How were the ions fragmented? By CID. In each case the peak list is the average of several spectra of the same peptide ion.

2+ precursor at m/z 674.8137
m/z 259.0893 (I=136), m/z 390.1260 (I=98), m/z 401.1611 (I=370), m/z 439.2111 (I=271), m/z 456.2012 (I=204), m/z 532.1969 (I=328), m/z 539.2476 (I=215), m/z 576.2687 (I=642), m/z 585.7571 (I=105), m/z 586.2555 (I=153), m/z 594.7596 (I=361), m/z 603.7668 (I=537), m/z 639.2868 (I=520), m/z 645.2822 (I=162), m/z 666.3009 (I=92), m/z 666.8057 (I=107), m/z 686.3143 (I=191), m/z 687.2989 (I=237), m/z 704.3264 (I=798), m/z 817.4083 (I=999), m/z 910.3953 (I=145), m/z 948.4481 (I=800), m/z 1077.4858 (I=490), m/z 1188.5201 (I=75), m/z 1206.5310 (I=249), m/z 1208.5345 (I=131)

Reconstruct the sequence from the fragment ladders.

The precursor at m/z 674.8137, charge 2+, has a neutral mass of 1347.613 Da.

y ions read from the C-terminal end; the starting point is water plus a proton (19.018):
y(n) 439.2111: +420.1933 = a stretch of undetermined residues
y(n) 576.2687: +137.0576 = H
y(n) 704.3264: +128.0577 = Q
y(n) 817.4083: +113.0819 = L/I
y(n) 948.4481: +131.0398 = M
y(n) 1077.4858: +129.0377 = E
y(n) 1206.5310: +129.0452 = E
From the last y ion to the whole peptide (MH+): 142.09 = perhaps A + A

b ladder (N-terminus first), start = proton (1.007):
b(n) 401.1611: +400.1538 = a stretch of undetermined residues
b(n) 532.1969: +131.0358 = M
b(n) 645.2822: +113.0853 = L/I
b(n) 910.3953: +265.1131 = a gap consistent with H + Q
What remains between the final b ion and the whole peptide (MH+, less water)? 420.21 = a stretch of undetermined residues

From these steps alone: [gap 142.09]EEMLQH[gap 420.1933]. I and L are not distinguished.

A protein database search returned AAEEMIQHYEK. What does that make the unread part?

AA accounts for the 142.09 gap (calc. 142.074).
YEK accounts for the 420.1933 gap (calc. 420.201).
Calculated mass 1347.613 Da; observed 1347.613 Da.

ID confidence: almost certain
Assignments:
- 439.2111: y3 +YEK
- 576.2687: y4 +H
- 704.3264: y5 +Q
- 817.4083: y6 +I
- 948.4481: y7 +M
- 1077.4858: y8 +E
- 539.2476: y8²⁺
- 1206.5310: y9 +E
- 603.7668: y9²⁺
- 639.2868: y10²⁺ +A
- 401.1611: b4
- 532.1969: b5 +M
- 645.2822: b6 +I
- 910.3953: b8 +QH
- 686.3143: y5-H2O
- 687.2989: y5-NH3
- 1188.5201: y9-H2O
- 594.7596: y9-H2O²⁺
- 259.0893: internal EE
- 390.1260: internal EEM